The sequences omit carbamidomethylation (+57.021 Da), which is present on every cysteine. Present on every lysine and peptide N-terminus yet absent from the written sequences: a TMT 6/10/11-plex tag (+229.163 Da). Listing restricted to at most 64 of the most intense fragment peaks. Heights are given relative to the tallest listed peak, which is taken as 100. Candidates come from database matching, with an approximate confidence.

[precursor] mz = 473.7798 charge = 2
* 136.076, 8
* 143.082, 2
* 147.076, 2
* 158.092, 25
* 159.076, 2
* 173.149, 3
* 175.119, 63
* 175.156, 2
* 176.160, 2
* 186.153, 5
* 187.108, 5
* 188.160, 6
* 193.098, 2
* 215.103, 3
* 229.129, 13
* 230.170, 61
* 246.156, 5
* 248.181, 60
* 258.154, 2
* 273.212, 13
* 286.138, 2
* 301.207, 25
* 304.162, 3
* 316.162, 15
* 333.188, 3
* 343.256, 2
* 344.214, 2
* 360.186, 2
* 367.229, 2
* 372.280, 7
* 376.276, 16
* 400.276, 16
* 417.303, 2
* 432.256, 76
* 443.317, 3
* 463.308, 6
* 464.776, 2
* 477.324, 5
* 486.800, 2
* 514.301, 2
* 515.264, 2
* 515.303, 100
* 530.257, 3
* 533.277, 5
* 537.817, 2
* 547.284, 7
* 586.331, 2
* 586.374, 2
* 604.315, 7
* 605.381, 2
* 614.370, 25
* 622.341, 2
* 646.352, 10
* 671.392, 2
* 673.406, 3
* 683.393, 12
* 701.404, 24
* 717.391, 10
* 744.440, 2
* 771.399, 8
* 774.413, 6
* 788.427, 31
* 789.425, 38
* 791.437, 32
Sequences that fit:
- AVDVSAR: 99%
Theoretical neutral mass: 945.5446 Da; Mass error: +0.4 ppm; Cleavages seen: 6 of 6; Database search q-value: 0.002; Protein's organism: Homo sapiens; Observed mass: 945.545 Da; Cleavage: one end was not made by the enzyme; Order not shown by the fragments: none
Explained peaks: y1-NH3 = 158.092; int SA = 159.076; y1 = 175.119; int VS = 187.108; int VD = 215.103; y2-NH3 = 229.129; intact tag = 230.170; y2 = 246.156; a1 = 273.212; b1 = 301.207; y3-NH3 = 316.162; y3 = 333.188; a2 = 372.280; b2 = 400.276; y4 = 432.256; prec-H2O++ = 464.776; b3 = 515.303; y5-NH3 = 530.257; y5 = 547.284; a4 = 586.374; b4 = 614.370; y6 = 646.352; a5 = 673.406; b5-H2O = 683.393; b5 = 701.404

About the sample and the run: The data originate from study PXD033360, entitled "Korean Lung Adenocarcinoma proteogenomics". Sample origin: Homo sapiens. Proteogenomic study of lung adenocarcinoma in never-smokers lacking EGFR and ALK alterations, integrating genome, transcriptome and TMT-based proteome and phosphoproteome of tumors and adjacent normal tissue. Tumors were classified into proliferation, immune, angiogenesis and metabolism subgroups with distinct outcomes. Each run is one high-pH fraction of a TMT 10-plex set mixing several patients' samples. Sample conditions: material: lung tissue; clinical group: never-smoker lung adenocarcinoma without EGFR or ALK alteration; extract: tryptic peptides, high-pH reversed-phase fraction, global proteome; fraction: 6. Enzyme: trypsin. Mass spectrometer Q Exactive, fragmentation HCD.